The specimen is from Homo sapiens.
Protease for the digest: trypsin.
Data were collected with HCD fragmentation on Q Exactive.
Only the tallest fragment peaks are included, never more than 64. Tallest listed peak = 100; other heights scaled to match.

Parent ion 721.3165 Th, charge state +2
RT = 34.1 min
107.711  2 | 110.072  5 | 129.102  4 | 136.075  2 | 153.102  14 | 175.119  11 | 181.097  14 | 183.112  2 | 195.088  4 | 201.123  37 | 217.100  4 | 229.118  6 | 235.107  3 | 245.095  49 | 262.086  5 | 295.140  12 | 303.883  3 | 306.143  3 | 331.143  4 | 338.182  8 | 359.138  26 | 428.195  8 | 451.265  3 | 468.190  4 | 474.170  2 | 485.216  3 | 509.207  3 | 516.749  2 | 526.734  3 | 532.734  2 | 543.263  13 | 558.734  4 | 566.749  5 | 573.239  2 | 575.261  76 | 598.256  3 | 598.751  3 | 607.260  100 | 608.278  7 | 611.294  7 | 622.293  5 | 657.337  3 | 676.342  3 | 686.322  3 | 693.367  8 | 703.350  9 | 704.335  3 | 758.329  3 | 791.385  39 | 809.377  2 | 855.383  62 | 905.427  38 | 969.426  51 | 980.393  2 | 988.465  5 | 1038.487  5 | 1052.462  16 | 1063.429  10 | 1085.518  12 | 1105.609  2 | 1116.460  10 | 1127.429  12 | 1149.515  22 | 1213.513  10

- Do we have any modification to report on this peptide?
  Yes, list oxidation on M4, oxidation on M7 and carbamidomethylation on C8.

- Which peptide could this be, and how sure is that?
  {"DIPM[Oxidation]NPM[Oxidation]C[Carbamidomethyl]IYR": "high"}

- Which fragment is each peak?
  175.12: y1 +R
338.18: y2 +Y
451.27: y3 +I
611.29: y4 +C[Carbamidomethyl]
758.33: y5 +M[Oxidation]
855.38: y6 +P
428.20: y6(2+)
969.43: y7 +N
485.22: y7(2+)
1116.46: y8 +M[Oxidation]
558.73: y8(2+)
1213.51: y9 +P
607.26: y9(2+)
229.12: b2 +DI
791.39: y6-64
905.43: y7-64
1052.46: y8-64
526.73: y8-64(2+)
1149.52: y9-64
575.26: y9-64(2+)
598.75: y9-17(2+)
201.12: a2
217.10: internal PM[Oxidation]-28
245.10: internal PM[Oxidation]
262.09: internal M[Oxidation]N
359.14: internal PM[Oxidation]N
136.08: imm(Y)

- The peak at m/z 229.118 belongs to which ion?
  The ion at m/z 229.118 is b2, corresponding to the first 2 residues (DI), charge 1+.